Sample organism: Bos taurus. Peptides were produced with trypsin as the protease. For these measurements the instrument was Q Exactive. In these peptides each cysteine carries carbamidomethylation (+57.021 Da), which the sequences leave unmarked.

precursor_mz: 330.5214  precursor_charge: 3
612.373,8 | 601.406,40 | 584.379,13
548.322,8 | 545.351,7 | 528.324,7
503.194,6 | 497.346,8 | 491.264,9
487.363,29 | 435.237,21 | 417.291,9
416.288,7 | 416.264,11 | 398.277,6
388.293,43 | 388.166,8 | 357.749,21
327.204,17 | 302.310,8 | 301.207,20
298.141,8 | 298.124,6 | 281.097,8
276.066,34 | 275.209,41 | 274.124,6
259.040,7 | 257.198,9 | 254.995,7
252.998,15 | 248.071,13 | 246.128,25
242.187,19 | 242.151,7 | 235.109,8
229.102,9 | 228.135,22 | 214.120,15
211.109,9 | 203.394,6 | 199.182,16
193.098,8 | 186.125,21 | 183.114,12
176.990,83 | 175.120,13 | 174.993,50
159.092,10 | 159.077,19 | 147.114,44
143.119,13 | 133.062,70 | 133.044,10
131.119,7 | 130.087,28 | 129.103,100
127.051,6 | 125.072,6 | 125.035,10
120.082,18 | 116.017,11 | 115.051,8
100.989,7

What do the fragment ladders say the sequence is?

The neutral mass of the precursor (m/z 330.5214, 3+) is 988.542 Da.

Reading the y ions from the C-terminus, with water plus a proton (19.018) as the start:
y1 147.114: +128.096 = K
y2 275.209: +128.095 = K
y3 388.293: +113.084 = L/I
y4 487.363: +99.070 = V
y5 601.406: +114.043 = N
The whole peptide (MH+) lies 388.14 above the last y ion, matching an unassigned stretch

Beginning at a proton (1.007), read the b ions from the N-terminus:
b2 276.066: +275.059 = perhaps C(+57.02) + D (order unknown)
b4 503.194: +227.128 = perhaps A + R, or L/I + N, or Q + V (order unknown)

From b 276.066, y 601.406 and the neutral mass: 113.08 = L/I

Putting the steps together: <275.059>LNVLKK. This is not a full sequence. Any L could be I.

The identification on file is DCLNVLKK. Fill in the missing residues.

DC(cam) weighs 275.058, for the gap of 275.059.
Calculated mass 988.538 Da; observed 988.542 Da.

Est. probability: 99%
What each peak is: 129.103 [y1-H2O], 130.087 [y1-NH3], 133.044 [imm C(cam)], 147.114 [y1], 248.071 [a2], 257.198 [y2-H2O], 275.209 [y2], 276.066 [b2], 301.207 [y5++], 327.204 [LNV internal], 357.749 [y6++], 388.166 [CLN internal], 388.293 [y3], 487.363 [y4], 503.194 [b4], 584.379 [y5-NH3], 601.406 [y5]